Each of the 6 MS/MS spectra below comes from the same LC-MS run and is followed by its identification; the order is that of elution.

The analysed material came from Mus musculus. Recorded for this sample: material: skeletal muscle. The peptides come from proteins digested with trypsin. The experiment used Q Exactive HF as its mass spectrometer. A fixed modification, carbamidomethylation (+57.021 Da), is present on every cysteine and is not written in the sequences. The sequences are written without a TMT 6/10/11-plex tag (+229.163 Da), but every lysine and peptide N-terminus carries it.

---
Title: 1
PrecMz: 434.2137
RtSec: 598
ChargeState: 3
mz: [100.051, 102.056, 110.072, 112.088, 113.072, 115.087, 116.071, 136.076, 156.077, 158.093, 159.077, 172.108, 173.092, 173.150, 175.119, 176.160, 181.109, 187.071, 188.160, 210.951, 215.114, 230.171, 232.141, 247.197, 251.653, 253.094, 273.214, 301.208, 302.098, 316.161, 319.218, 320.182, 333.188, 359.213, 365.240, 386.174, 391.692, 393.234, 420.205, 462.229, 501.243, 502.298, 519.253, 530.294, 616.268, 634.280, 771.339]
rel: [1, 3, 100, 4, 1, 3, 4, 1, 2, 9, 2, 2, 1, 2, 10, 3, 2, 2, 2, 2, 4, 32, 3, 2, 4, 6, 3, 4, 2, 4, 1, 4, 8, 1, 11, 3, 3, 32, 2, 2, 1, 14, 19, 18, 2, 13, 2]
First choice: YHHDGETGR
Confidence: 0.99
Peak labels:
ion	m/z
y1	175.119
y2	232.141
y3	333.188
y4	462.229
y5	519.253
y6	634.280
y7	771.339
y7(2+)	386.174
b1	393.234
b2	530.294
b4(2+)	391.692
b5(2+)	420.205
y1-NH3	158.093
y2-NH3	215.114
y3-NH3	316.161
y5-H2O	501.243
y6-H2O	616.268
a1	365.240
a2	502.298
int. TG	159.077
int. GE	187.071
int. HD	253.094
int. DGE	302.098
E immonium	102.056
H immonium	110.072
R-NH3 immonium	112.088
Y immonium	136.076
tag ion	230.171

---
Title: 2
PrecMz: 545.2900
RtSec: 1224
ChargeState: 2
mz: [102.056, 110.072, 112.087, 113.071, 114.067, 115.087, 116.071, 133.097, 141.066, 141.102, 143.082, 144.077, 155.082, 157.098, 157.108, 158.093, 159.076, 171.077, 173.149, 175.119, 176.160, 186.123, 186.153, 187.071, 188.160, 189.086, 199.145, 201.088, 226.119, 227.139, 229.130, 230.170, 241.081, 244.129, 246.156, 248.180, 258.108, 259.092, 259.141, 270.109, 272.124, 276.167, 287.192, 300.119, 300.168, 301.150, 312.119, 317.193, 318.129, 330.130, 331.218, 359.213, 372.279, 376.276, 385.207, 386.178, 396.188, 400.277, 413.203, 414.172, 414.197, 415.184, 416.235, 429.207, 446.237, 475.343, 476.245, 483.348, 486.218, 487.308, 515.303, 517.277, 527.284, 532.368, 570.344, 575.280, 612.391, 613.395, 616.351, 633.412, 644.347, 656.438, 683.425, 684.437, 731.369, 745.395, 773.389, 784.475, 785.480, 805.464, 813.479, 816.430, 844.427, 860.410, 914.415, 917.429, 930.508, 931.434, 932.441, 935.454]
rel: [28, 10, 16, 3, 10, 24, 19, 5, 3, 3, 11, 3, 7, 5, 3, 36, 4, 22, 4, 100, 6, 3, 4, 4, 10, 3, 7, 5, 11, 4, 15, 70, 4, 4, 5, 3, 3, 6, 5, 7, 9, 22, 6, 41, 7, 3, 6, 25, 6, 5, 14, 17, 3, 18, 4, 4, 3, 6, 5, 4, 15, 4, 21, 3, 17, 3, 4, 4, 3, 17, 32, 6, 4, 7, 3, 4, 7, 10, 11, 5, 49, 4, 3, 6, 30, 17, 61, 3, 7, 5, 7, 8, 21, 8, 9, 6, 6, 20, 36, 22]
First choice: EGVEEAAR
Confidence: 0.99
Peak labels:
ion	m/z
y1	175.119
y2	246.156
y3	317.193
y4	446.237
y5	575.280
y7	731.369
b1	359.213
b2	416.235
b3	515.303
b4	644.347
b5	773.389
b6	844.427
y1-H2O	157.108
y1-NH3	158.093
y2-NH3	229.130
y3-NH3	300.168
y4-NH3	429.207
a1	331.218
a3	487.308
a4	616.351
a5	745.395
a6	816.430
int. EAA	272.124
int. EEA-H2O	312.119
int. EEA	330.130
int. GVEE	415.184
E immonium	102.056
R-NH3 immonium	112.087
tag ion	230.170

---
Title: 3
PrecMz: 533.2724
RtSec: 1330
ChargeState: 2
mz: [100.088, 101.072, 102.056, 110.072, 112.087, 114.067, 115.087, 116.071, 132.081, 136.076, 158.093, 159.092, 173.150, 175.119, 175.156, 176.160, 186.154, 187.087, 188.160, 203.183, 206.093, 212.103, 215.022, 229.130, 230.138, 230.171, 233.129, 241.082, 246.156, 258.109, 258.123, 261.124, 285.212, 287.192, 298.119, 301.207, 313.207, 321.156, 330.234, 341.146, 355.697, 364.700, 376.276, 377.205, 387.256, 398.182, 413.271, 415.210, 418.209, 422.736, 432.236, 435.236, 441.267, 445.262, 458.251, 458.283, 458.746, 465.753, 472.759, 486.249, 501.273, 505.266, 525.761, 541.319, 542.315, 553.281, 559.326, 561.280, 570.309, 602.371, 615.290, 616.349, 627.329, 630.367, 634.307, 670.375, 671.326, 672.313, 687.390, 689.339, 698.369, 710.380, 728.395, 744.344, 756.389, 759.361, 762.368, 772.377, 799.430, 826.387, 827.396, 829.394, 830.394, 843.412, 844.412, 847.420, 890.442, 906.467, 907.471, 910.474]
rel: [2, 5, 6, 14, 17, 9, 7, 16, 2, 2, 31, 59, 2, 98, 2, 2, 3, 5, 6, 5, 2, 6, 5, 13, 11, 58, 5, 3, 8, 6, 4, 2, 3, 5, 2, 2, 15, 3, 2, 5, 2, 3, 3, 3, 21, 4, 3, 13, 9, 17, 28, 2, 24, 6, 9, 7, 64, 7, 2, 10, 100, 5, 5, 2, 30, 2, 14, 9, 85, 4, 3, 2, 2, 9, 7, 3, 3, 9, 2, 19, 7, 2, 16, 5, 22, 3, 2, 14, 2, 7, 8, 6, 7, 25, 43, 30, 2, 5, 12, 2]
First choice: M[Oxidation]AGAM[Oxidation]PAR
Confidence: 0.90
Peak labels:
ion	m/z
y1	175.119
y2	246.156
y5	561.280
y7	689.339
b1	377.205
b3	505.266
y1-NH3	158.093
y2-NH3	229.130
y7-NH3	672.313
b3-CH4SO	441.267
b6-CH4SO	756.389
parent-CH4SO(2+)	501.273
R-NH3 immonium	112.087
tag ion	230.171

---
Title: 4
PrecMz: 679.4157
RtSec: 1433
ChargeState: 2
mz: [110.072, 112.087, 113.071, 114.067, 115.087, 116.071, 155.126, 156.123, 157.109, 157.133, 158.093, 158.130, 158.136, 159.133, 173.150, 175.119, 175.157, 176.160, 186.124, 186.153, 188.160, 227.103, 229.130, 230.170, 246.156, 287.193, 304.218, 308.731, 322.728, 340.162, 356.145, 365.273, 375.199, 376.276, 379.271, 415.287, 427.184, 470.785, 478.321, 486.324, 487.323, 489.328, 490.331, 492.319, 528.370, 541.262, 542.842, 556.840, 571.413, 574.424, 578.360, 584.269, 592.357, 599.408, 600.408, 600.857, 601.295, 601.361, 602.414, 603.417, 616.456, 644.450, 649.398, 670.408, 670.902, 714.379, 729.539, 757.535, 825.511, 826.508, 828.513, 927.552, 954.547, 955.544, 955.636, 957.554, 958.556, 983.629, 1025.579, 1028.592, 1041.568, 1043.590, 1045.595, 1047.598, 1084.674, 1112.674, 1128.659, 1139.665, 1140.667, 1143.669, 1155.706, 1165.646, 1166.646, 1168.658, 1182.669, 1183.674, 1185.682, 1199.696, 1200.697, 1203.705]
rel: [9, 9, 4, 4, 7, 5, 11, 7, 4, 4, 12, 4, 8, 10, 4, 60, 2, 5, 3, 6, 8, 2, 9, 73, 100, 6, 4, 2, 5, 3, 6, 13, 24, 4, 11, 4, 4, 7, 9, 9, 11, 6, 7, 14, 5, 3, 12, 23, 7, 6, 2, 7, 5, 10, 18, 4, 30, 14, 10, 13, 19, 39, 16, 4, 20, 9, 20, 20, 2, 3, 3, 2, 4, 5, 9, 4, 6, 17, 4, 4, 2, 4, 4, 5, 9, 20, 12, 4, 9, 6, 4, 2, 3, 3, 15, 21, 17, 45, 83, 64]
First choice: GKLPEEAR
Confidence: 0.99
Peak labels:
ion	m/z
y1	175.119
y2	246.156
y3	375.199
y5	601.295
y6	714.379
b1	287.193
b2	644.450
b3	757.535
b5	983.629
b5(2+)	492.319
b6	1112.674
b6(2+)	556.840
b7(2+)	592.357
y1-H2O	157.109
y1-NH3	158.093
y2-NH3	229.130
y5-NH3	584.269
a2	616.456
a3	729.539
a5	955.636
a6	1084.674
parent-H2O(2+)	670.408
parent-NH3(2+)	670.902
int. PEE	356.145
int. PEEA	427.184
R-NH3 immonium	112.087
tag ion	230.170

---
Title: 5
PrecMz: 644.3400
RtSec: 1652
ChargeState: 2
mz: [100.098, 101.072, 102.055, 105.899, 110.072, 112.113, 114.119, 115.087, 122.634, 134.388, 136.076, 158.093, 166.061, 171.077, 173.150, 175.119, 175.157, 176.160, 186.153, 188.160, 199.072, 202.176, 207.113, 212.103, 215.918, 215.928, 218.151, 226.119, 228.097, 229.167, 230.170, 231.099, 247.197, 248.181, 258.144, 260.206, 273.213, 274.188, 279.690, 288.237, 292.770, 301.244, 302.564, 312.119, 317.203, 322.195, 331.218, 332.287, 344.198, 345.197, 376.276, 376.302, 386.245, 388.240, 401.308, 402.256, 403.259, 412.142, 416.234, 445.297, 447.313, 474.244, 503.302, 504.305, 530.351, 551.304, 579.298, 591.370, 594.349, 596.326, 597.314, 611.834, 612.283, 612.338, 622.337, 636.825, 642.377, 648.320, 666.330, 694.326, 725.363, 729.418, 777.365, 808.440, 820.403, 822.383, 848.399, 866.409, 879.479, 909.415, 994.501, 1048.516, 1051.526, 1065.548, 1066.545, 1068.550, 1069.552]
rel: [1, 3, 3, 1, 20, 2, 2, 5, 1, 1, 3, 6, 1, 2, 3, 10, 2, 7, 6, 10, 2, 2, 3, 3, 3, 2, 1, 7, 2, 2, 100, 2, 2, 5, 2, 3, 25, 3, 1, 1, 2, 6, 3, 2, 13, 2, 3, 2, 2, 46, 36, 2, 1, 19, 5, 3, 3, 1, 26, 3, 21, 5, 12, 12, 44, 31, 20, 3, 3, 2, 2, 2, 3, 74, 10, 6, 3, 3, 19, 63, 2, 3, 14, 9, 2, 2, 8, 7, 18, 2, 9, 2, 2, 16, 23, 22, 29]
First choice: DAYDM[Oxidation]AK
Confidence: 0.99
Peak labels:
ion	m/z
y1	376.276
y2	447.313
y3	594.349
b1	345.197
b2	416.234
b3	579.298
b4	694.326
y3-CH4SO	530.351
y5-CH4SO	808.440
y6-CH4SO	879.479
b5-CH4SO	777.365
b6-CH4SO	848.399
a1	317.203
a2	388.240
a3	551.304
a4	666.330
parent-CH4SO(2+)	612.338
Y immonium	136.076
tag ion	230.170

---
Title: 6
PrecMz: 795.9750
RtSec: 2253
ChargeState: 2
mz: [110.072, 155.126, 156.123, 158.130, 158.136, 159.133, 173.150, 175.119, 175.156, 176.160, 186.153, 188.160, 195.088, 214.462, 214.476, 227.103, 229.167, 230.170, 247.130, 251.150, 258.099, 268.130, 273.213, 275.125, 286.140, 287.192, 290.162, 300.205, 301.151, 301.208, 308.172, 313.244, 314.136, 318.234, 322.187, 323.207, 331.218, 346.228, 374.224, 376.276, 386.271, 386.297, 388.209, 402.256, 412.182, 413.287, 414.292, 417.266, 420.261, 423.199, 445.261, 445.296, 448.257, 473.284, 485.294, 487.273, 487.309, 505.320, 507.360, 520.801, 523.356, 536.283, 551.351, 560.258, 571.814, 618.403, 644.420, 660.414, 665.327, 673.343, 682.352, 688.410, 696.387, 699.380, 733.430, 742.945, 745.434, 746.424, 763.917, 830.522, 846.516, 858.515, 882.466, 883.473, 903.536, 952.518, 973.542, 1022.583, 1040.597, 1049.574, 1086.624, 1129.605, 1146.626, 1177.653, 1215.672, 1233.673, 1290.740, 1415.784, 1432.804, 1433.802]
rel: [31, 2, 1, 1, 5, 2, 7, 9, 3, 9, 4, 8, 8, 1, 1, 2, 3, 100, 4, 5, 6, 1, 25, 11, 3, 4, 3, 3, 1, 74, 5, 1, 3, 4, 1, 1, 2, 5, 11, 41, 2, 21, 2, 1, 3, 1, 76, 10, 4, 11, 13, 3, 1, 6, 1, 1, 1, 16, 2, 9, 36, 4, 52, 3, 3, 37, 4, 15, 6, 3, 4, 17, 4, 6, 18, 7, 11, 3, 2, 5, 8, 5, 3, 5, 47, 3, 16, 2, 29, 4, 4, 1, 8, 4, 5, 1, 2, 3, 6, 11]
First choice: ALHHGIDLEK
Confidence: 0.99
Peak labels:
ion	m/z
y1	376.276
y2	505.320
y3	618.403
y4	733.430
y5	846.516
y6	903.536
y7	1040.597
y7(2+)	520.801
y8	1177.653
y9	1290.740
b1	301.208
b2	414.292
b3	551.351
b4	688.410
b5	745.434
b6	858.515
b7	973.542
b7(2+)	487.273
b8	1086.624
b9	1215.672
y2-H2O	487.309
y7-H2O	1022.583
a1	273.213
a2	386.297
a3	523.356
a4	660.414
a6	830.522
int. HG	195.088
int. HH-CO	247.130
int. LH	251.150
int. HH	275.125
int. GID	286.140
int. HGI	308.172
int. LHH	388.209
int. HGID	423.199
H immonium	110.072
tag ion	230.170
Apparently also in the isolation window: GSAPPGPVPEGQIR, charge 2, m/z 795.95; its peaks: y1 175.119, b2 374.224, b3 445.261, y4 473.284, b6 696.387, y6 699.380, y9 952.518, y10 1049.574, y11 1146.626